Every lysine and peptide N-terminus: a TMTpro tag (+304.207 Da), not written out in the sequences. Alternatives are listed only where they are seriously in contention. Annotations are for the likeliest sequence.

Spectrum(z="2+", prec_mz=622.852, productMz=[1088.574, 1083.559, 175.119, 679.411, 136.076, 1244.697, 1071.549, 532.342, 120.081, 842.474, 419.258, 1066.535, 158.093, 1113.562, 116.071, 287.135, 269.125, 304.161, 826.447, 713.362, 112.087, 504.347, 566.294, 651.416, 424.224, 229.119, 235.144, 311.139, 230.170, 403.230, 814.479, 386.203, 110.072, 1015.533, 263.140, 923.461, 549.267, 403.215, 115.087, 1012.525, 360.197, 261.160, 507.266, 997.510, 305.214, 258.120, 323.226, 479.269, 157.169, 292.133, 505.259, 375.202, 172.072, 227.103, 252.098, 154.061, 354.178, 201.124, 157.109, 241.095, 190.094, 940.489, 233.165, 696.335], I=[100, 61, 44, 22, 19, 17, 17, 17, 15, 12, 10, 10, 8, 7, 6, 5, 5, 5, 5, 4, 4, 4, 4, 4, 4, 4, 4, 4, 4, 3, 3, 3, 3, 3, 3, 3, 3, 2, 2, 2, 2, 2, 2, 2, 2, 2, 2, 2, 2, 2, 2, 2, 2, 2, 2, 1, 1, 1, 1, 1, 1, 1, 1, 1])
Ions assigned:
175.12	y1
304.16	y2
403.23	y3
566.29	y4
713.36	y5
826.45	y6
419.26	b1
532.34	b2
679.41	b3
842.47	b4
157.11	y1-18
158.09	y1-17
287.14	y2-17
386.20	y3-17
549.27	y4-17
696.34	y5-17
504.35	a2
651.42	a3
814.48	a4
1244.70	prec
424.22	internal-LFY
112.09	imm(R-17)
120.08	imm(F)
136.08	imm(Y)
305.21	tag ion
Assignment: NLFYVER 0.99
Elemental formula: C52[13C]7H90N12[15N]2O15
Intensity explained: 44%
Bond coverage: 6 of 6
From protein: Desmocollin-2 (DSC2, Q02487)
Protein positions: 184-190
Taxon: Homo sapiens
Order taken from the database: none

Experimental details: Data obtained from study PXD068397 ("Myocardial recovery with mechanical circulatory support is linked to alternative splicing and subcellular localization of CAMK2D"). Organism of origin: Homo sapiens. The protease here was trypsin. MS instrument: Q Exactive HF-X. Fragment m/z values are singly charged equivalents where a charge could be assigned, and as recorded otherwise.